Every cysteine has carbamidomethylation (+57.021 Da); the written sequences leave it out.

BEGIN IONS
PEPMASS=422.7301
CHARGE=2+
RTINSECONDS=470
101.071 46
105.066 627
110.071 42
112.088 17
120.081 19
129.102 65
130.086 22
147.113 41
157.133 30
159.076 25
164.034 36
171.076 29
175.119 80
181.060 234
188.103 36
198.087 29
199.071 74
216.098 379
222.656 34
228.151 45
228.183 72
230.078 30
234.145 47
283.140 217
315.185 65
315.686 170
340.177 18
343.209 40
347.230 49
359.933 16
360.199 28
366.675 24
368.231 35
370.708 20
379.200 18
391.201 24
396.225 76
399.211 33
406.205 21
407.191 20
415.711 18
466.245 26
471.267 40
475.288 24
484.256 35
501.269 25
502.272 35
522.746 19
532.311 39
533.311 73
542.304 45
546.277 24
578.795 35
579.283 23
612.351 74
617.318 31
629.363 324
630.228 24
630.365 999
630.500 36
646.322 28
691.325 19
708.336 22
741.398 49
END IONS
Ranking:
1. SQPGQLSK (prob. 0.99)
Mods: none; Elemental formula: C35H61N11O13; Precursor mass error: +0.7 ppm; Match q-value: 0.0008; Order not fixed by the main ion series: S1-Q2
Marked peaks:
imm. Q: 101.071
y(1)-H2O: 129.102
y(1)-NH3: 130.086
y(1): 147.113
a(2): 188.103
b(2)-H2O: 198.087
b(2)-NH3: 199.071
b(2): 216.098
y(2): 234.145
int. QPG: 283.140
y(6)^2+: 315.185
y(3): 347.230
int. PGQL: 396.225
y(4): 475.288
y(5): 532.311
y(6): 629.363

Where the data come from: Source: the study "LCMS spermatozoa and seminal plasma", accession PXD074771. Sample source (organism): Equus caballus. Conditions of this sample: material: spermatozoa (semen pellet). Digest: trypsin. Data were collected with HCD fragmentation on Q Exactive HF.